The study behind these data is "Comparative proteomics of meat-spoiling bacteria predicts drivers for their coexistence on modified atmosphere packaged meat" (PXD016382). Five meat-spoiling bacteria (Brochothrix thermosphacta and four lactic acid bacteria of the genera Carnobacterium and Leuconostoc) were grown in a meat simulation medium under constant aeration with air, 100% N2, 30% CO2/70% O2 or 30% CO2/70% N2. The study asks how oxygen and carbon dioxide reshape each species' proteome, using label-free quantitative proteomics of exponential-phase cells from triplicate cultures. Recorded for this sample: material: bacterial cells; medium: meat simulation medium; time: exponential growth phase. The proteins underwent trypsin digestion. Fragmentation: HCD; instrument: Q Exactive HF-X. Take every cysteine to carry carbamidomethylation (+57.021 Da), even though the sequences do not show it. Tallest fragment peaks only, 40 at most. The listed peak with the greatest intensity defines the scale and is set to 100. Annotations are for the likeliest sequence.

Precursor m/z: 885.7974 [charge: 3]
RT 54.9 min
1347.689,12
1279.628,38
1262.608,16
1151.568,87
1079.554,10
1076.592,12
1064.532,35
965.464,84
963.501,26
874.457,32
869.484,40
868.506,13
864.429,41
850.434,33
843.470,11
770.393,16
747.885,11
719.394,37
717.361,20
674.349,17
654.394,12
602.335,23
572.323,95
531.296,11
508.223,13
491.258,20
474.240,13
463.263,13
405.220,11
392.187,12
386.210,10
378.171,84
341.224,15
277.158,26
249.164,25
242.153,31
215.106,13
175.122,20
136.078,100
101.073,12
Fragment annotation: y1 +R (175.122) | y5 (531.296) | y6 +A (602.335) | y7 +D (717.361) | y8 +F (864.429) | y9 +V (963.501) | y10 +L (1076.592) | b4 (386.210) | y15-NH3++ (850.434) | immonium Q (101.073) | immonium Y (136.078)
Proposed sequence: VSQAINQTPDKYAYLVFDAGVAER
Estimated confidence: 0.90
Modified residues: none; Error: +13.7 ppm; Matched intensity: 27%; Bond coverage: 8 of 23; Protein match: Flavocytochrome c (CKN69_03050, A0A5F0MG62); Position in protein: 340-363; Species: Carnobacterium divergens; Neutral mass: 2654.370 Da